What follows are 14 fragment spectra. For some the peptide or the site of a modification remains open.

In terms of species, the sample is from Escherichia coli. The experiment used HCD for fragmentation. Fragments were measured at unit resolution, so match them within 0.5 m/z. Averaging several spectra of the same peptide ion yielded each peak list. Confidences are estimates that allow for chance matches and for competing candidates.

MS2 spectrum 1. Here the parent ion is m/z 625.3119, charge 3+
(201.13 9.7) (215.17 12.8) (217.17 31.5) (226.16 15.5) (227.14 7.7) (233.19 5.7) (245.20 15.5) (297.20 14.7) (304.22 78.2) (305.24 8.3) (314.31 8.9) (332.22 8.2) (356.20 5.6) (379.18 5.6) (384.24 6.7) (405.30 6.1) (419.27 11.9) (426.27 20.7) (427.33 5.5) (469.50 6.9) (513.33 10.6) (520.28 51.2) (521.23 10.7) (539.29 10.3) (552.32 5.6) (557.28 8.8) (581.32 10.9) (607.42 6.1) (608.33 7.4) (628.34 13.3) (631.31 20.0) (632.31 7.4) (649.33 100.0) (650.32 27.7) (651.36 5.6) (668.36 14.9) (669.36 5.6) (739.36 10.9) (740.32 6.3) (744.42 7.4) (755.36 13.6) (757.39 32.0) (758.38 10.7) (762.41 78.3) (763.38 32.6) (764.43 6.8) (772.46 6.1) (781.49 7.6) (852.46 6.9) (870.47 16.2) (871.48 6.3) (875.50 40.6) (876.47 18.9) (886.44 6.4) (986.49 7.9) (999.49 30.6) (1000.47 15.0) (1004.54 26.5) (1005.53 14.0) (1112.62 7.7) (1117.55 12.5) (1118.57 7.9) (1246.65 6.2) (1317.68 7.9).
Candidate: MLSPQAELELLETDER
Confidence: 99%
Mods: none
Intensity explained: 76%
Residues whose order the peaks leave open: M1-L2, E15-R16
Annotated peaks: 215.17: b4++, 217.17: a2, 245.20: b2, 304.22: y2, 332.22: b3, 419.27: y3, 520.28: y4, 521.23: y4 M+1, 539.29: b5-H2O, 557.28: b5, 628.34: b6, 631.31: y5-H2O, 649.33: y5, 650.32: y5 M+1, 739.36: b7-H2O, 744.42: y6-H2O, 757.39: b7, 758.38: b7 M+1, 762.41: y6, 763.38: y6 M+1, 852.46: b8-H2O, 870.47: b8, 871.48: b8 M+1, 875.50: y7, 876.47: y7 M+1, 986.49: y8-H2O, 999.49: b9, 1000.47: b9 M+1, 1004.54: y8, 1005.53: y8 M+1, 1112.62: b10, 1117.55: y9, 1118.57: y9 M+1, 1246.65: y10, 1317.68: y11

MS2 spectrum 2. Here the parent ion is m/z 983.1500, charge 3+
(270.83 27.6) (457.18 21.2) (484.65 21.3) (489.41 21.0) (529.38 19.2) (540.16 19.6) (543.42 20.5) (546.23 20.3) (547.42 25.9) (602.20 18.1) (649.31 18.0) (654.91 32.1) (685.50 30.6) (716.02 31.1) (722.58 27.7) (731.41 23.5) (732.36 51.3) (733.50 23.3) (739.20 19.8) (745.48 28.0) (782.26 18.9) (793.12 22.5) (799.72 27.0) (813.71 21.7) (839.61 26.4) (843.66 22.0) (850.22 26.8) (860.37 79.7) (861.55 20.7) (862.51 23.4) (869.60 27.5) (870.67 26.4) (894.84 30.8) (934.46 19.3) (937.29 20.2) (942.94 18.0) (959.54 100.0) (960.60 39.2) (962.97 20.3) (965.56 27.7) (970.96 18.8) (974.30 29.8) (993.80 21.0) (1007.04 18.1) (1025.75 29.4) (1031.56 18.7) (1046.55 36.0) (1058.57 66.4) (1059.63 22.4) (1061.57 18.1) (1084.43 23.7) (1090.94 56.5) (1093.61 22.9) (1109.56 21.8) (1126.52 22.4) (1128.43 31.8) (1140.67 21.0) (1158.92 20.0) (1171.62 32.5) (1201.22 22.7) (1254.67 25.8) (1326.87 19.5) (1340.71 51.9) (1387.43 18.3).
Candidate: FKDEIVPVMTQSN(deam)GQTLVVDTDEQPR
Confidence: 90%
Mods: deamidation on N13
Intensity explained: 33%
Residues whose order the peaks leave open: K2-V6, P7-T10, Q11-T16, T21-D22, E23-P25
Annotated peaks: 529.38: y4, 732.36: b6, 733.50: b6 M+1, 745.48: y6, 860.37: y7, 861.55: y7 M+1, 894.84: y16++, 934.46: y25+++, 959.54: y8, 960.60: y8 M+1, 1031.56: a9, 1058.57: y9, 1171.62: y10, 1201.22: b22-H2O++, 1254.67: y11-H2O, 1387.43: b25++

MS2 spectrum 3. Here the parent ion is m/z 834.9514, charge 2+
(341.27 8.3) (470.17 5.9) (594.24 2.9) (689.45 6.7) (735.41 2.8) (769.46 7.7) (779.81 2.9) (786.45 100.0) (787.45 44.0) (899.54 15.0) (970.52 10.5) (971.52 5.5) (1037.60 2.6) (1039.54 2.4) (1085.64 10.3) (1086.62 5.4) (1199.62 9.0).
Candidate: LLNENN(deam)ALPPLANFK
Confidence: 90%
Not ruled out: LLNEN(deam)NALPPLANFK [10%]
The site of the modification is ambiguous.
Mods: deamidation on N6
Intensity explained: 94%
Residues whose order the peaks leave open: L1-N3, P10-K15
Annotated peaks (top candidate): 341.27: b3, 470.17: b4, 689.45: y6, 769.46: y7-NH3, 786.45: y7, 787.45: y7 M+1, 899.54: y8, 970.52: y9, 971.52: y9 M+1, 1085.64: y10, 1086.62: y10 M+1, 1199.62: y11

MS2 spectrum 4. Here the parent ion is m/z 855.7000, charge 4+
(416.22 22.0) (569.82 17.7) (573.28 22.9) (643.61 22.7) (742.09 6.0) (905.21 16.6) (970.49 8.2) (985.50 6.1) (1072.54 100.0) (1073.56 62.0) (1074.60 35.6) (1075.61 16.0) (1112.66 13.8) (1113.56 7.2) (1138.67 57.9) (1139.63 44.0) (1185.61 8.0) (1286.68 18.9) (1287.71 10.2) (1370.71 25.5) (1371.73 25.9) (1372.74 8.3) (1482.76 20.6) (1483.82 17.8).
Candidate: GAMPFRPLLESGNPGTAQIPVTLPTWDEVIGR
Confidence: 60%
Not ruled out: something else [40%]
Annotated peaks: 573.28: y5, 742.09: y13++, 1072.54: y9, 1073.56: y9 M+1, 1112.66: b10, 1113.56: b10 M+1, 1185.61: y10, 1286.68: y11, 1287.71: y11 M+1, 1370.71: b13, 1371.73: y26-H2O++, 1482.76: y13, 1483.82: y13 M+1

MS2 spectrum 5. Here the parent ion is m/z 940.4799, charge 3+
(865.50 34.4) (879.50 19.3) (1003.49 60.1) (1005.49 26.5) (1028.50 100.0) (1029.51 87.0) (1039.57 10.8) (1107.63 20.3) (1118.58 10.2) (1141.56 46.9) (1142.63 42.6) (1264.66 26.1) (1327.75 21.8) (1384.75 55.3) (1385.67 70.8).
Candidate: LPAGVSAELGPDATGVGWIYEYALVDR
Confidence: 60%
Not ruled out: something else [40%]
Annotated peaks: 865.50: y7, 1028.50: y8, 1107.63: b12, 1141.56: y9, 1142.63: y9 M+1, 1327.75: y10, 1384.75: y11

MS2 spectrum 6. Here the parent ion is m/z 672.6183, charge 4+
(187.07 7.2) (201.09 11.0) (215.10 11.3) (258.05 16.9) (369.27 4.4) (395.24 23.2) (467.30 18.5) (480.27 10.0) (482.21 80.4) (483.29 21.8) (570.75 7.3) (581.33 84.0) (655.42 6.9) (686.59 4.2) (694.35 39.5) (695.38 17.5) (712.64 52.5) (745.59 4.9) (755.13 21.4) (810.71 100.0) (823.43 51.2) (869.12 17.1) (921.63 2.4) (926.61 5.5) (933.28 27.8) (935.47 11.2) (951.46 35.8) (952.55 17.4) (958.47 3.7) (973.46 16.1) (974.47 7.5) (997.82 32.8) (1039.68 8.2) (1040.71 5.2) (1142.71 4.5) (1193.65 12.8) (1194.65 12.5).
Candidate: LSLLPQHHLTPEGITVQELVSYGR
Confidence: 90%
Mods: none
Intensity explained: 80%
Residues whose order the peaks leave open: L1-S2, L3-H8, P11-G13, I14-V16, Y22-R24
Annotated peaks: 201.09: b2, 215.10: y2-NH3, 395.24: y3, 482.21: y4, 483.29: y4 M+1, 570.75: b10++, 581.33: y5, 694.35: y6, 695.38: y6 M+1, 712.64: b13++, 810.71: b15-H2O++, 823.43: y7, 869.12: b16++, 926.61: b8, 933.28: b17++, 951.46: y8, 952.55: y8 M+1, 997.82: b18++, 1039.68: b9, 1040.71: b9 M+1

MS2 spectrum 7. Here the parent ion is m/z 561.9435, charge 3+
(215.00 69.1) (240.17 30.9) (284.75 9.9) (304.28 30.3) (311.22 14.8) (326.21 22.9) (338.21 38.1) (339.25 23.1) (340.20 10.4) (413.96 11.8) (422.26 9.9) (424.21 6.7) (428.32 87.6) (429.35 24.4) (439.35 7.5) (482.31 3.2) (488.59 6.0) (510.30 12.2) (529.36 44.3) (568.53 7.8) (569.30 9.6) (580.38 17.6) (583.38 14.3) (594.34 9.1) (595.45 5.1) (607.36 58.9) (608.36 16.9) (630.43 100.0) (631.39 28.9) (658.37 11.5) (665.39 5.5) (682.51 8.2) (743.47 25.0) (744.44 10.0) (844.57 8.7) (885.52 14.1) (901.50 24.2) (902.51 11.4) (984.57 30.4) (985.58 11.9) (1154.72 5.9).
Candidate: ASLGVVMAAGGYPGDYR
Confidence: 90%
Mods: none
Intensity explained: 41%
Residues whose order the peaks leave open: A1-V5, V6-M7, A8-Y12, G14-D15, Y16-R17
Annotated peaks: 304.28: y5++, 311.22: b4-H2O, 338.21: y2, 428.32: b5, 510.30: y4, 607.36: y5, 608.36: y5 M+1, 630.43: a7, 658.37: b7

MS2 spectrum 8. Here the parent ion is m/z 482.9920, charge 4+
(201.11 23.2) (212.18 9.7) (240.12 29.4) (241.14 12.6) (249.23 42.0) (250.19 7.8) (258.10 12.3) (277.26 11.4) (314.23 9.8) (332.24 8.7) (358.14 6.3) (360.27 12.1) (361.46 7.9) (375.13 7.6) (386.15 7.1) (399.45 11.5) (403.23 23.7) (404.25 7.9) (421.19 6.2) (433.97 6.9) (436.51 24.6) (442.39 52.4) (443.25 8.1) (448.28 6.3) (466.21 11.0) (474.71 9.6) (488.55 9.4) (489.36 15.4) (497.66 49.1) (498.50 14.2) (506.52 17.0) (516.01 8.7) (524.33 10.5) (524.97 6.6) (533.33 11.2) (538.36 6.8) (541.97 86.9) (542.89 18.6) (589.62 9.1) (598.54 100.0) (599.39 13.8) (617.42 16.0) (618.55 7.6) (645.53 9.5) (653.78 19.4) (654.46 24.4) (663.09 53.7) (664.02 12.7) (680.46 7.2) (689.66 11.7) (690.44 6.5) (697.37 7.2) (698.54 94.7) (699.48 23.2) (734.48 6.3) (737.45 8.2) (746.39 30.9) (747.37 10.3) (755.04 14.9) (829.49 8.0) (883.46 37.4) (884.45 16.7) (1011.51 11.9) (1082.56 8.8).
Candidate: EQYLAELAQHEQEGKR
Confidence: 99%
Mods: none
Intensity explained: 58%
Residues whose order the peaks leave open: E1-Q2, G14-R16
Annotated peaks: 240.12: b2-H2O, 258.10: b2, 360.27: y3, 399.45: y10+++, 403.23: b3-H2O, 421.19: b3, 442.39: y11+++ or y7++, 466.21: y12+++, 489.36: y4, 506.52: y8++, 541.97: y9++, 598.54: y10++, 617.42: y5, 618.55: y5 M+1, 663.09: y11++, 698.54: y12++, 734.48: b6, 746.39: y6, 747.37: y6 M+1, 755.04: y13++, 829.49: b7-H2O, 883.46: y7, 884.45: y7 M+1, 1011.51: y8, 1082.56: y9

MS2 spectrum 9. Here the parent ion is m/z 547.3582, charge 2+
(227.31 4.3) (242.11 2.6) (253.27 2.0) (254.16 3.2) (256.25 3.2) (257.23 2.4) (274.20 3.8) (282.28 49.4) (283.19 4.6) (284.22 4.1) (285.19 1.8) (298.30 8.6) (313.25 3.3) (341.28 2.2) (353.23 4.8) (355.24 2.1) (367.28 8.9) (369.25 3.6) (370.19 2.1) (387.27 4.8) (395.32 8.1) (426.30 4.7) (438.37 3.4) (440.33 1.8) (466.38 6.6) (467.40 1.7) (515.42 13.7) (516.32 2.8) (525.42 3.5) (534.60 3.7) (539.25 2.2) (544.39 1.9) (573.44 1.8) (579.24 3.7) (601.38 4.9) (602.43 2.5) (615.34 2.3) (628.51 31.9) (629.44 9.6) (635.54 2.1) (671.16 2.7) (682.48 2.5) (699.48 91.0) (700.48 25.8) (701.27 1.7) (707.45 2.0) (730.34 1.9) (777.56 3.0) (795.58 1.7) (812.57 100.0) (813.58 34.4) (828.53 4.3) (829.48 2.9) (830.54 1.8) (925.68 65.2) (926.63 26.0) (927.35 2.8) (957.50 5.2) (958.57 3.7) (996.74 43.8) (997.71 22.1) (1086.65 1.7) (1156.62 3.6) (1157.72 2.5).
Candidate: PAIIALQIVR
Confidence: 99%
Mods: none
Intensity explained: 83%
Residues whose order the peaks leave open: V9-R10
Annotated peaks: 254.16: a3, 256.25: y2-H2O, 274.20: y2, 282.28: b3, 367.28: a4, 369.25: y3-H2O, 387.27: y3, 395.32: b4, 438.37: a5, 466.38: b5, 467.40: b5 M+1, 515.42: y4, 516.32: y4 M+1, 628.51: y5, 629.44: y5 M+1, 682.48: y6-NH3, 699.48: y6, 700.48: y6 M+1, 707.45: b7, 795.58: y7-NH3, 812.57: y7, 813.58: y7 M+1, 925.68: y8, 926.63: y8 M+1, 996.74: y9, 997.71: y9 M+1

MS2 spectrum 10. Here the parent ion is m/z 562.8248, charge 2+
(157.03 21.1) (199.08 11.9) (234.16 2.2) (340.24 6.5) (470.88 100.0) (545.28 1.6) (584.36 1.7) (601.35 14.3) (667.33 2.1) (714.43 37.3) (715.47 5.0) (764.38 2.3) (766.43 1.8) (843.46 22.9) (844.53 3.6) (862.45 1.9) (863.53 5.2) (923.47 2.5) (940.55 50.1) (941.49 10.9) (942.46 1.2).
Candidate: AIPELQQAVR
Confidence: 90%
Mods: none
Intensity explained: 88%
Residues whose order the peaks leave open: A1-I2, Q6-R10
Annotated peaks: 157.03: a2 or y1-H2O, 470.88: y8++, 584.36: y5-NH3, 601.35: y5, 714.43: y6, 715.47: y6 M+1, 843.46: y7, 844.53: y7 M+1, 923.47: y8-NH3, 940.55: y8, 941.49: y8 M+1

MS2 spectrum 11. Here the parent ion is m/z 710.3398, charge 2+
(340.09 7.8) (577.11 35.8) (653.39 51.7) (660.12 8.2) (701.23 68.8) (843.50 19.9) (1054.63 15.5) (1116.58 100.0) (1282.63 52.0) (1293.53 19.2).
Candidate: HNGGQVIHSADER
Confidence: 90%
Mods: none
Intensity explained: 77%
Residues whose order the peaks leave open: N2-G4, Q5-H8, S9-D11, E12-R13
Annotated peaks: 577.11: y5, 701.23: precursor-H2O++, 843.50: b8, 1054.63: y9, 1116.58: b11, 1282.63: y12

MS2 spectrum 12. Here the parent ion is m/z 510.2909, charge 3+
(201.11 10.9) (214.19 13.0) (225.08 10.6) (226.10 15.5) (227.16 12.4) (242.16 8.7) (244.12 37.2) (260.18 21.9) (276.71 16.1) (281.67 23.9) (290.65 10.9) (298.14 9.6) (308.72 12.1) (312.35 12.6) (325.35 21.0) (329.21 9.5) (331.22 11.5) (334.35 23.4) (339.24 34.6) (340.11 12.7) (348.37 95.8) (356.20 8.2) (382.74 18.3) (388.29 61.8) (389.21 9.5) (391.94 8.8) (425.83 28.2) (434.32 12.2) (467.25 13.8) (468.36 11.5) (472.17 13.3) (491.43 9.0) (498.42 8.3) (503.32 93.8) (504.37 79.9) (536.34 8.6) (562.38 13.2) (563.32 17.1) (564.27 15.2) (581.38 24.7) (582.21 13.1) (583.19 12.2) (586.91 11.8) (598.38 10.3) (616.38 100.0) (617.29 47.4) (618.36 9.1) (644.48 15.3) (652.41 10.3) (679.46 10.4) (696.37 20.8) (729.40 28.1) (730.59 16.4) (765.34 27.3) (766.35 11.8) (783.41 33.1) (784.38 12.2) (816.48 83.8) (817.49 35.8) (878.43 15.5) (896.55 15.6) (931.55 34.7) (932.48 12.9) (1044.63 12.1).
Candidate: QLDKLN(deam)SLLDGALK
Confidence: 99%
Mods: deamidation on N6
Intensity explained: 51%
Residues whose order the peaks leave open: Q1-L2, L13-K14
Annotated peaks: 214.19: a2, 242.16: b2, 260.18: y2, 308.72: y6++, 329.21: a3, 331.22: y3, 339.24: b3-H2O, 388.29: y4, 389.21: y4 M+1, 467.25: b4-H2O, 503.32: y5, 562.38: b10-H2O++, 581.38: b5-NH3, 586.91: y11++, 598.38: b5, 616.38: y6, 617.29: y6 M+1, 644.48: y12++, 696.37: b6-NH3, 729.40: y7, 730.59: y7 M+1, 816.48: y8, 817.49: y8 M+1, 931.55: y9, 932.48: y9 M+1, 1044.63: y10

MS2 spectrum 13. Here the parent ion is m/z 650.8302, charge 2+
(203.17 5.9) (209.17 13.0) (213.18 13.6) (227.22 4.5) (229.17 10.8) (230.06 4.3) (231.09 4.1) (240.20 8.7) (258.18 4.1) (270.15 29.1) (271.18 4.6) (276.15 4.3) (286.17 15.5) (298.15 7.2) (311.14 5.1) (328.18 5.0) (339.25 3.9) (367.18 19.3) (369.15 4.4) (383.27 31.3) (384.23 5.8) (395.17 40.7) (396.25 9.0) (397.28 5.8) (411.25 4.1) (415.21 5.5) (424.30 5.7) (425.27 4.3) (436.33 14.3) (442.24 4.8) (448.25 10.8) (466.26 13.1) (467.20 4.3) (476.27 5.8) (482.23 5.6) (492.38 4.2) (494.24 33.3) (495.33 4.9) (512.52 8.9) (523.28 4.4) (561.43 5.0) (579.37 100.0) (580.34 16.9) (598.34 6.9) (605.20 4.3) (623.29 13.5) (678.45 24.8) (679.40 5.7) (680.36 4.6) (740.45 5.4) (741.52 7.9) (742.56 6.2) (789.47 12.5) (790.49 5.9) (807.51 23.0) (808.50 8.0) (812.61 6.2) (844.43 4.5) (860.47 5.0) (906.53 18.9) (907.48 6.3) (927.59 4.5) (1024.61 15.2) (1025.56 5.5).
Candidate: Q(pyro)PGEVEVPVIGGH
Confidence: 99%
Mods: cyclisation to pyroglutamate on Q1
Intensity explained: 65%
Residues whose order the peaks leave open: Q1-P2, G3-E4, G12-H13
Annotated peaks: 209.17: b2, 213.18: y2, 270.15: y3, 367.18: a4, 383.27: y4, 384.23: y4 M+1, 395.17: b4, 396.25: b4 M+1, 466.26: a5, 476.27: b5-H2O, 482.23: y5, 494.24: b5, 495.33: b5 M+1, 579.37: y6, 580.34: y6 M+1, 623.29: b6, 678.45: y7, 679.40: y7 M+1, 789.47: y8-H2O, 790.49: y8-H2O M+1, 807.51: y8, 808.50: y8 M+1, 906.53: y9, 907.48: y9 M+1

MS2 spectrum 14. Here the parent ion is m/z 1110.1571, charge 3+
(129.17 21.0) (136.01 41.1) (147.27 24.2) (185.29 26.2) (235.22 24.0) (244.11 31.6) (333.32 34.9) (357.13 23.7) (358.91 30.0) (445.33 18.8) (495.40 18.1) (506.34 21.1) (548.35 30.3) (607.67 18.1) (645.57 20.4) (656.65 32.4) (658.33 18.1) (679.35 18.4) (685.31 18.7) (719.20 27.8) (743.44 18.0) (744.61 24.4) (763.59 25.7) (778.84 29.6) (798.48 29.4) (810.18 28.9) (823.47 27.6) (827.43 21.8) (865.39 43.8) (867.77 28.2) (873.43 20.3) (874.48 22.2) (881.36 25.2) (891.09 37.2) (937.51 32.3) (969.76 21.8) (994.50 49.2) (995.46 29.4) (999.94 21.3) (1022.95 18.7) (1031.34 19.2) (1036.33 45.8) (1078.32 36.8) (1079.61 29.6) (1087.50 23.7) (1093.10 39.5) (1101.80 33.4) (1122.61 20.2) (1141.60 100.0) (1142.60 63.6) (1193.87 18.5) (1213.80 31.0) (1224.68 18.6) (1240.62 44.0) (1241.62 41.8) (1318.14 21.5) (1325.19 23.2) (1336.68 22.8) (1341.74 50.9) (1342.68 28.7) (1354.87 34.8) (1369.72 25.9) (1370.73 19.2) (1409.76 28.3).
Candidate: IGYYAQDHEYEFENDLTVFEWMSQWK
Confidence: 90%
Mods: none
Intensity explained: 36%
Residues whose order the peaks leave open: I1-E11, F12-E13, N14-L16, T17-V18, S23-Q24
Annotated peaks: 129.17: y1-H2O, 136.01: immonium Y, 147.27: y1, 333.32: y2, 548.35: y4, 679.35: y5, 685.31: b11++, 823.47: b13++, 865.39: y6, 994.50: y7, 995.46: y7 M+1, 1141.60: y8, 1142.60: y8 M+1, 1240.62: y9 or b10, 1341.74: y10, 1342.68: y10 M+1, 1369.72: b11, 1370.73: b11 M+1